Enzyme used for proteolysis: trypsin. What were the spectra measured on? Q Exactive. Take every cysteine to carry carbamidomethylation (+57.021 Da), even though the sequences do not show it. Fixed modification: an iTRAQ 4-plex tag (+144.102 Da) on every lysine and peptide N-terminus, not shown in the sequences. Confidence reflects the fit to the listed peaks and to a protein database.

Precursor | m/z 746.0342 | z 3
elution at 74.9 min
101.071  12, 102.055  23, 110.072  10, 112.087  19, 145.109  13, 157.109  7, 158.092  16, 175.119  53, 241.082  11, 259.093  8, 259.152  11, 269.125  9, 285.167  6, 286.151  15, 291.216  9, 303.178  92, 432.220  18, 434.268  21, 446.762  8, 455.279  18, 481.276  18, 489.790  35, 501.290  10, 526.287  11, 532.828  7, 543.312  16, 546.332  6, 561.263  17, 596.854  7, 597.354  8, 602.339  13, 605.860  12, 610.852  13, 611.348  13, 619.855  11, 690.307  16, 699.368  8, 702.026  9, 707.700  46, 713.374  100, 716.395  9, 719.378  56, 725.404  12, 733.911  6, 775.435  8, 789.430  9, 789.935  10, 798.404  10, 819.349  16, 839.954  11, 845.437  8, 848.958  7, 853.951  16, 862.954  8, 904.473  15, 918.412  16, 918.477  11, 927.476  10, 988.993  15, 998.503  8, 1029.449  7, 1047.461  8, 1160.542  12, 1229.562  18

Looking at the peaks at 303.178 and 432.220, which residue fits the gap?
Spacing 129.042 -> glutamate (E), residue mass 129.043.

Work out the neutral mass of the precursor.
Multiplying (m/z − 1.00728) by 3 gives a neutral mass of 2235.081 Da.

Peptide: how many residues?
Residues: 16.

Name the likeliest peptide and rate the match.
NQRPLRS[+79.9663]LEVEEEEQR (99%)

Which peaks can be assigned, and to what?
101.071 [Q immonium]; 102.055 [E immonium]; 112.087 [R-NH3 immonium]; 145.109 [intact tag]; 157.109 [y1-H2O]; 158.092 [y1-NH3]; 175.119 [y1]; 241.082 [internal EE-H2O]; 259.093 [internal EE]; 259.152 [b1]; 285.167 [y2-H2O]; 286.151 [y2-NH3]; 303.178 [y2]; 432.220 [y3]; 446.762 [b6-NH3++]; 455.279 [b6++]; 489.790 [b7-H3PO4++]; 526.287 [b3-NH3]; 543.312 [b3]; 546.332 [b8-H3PO4++]; 561.263 [y4]; 610.852 [b9-H3PO4++]; 611.348 [b9-H3PO4++ isotope]; 690.307 [y5]; 713.374 [prec-H3PO4+++]; 789.430 [b12-H3PO4++]; 789.935 [b12-H3PO4++ isotope]; 798.404 [y13-H3PO4++]; 819.349 [y6]; 853.951 [b13-H3PO4++]; 918.412 [y7]; 918.477 [b14-H3PO4++]; 1029.449 [y8-H2O]; 1047.461 [y8]; 1160.542 [y9]; 1229.562 [y10-H3PO4]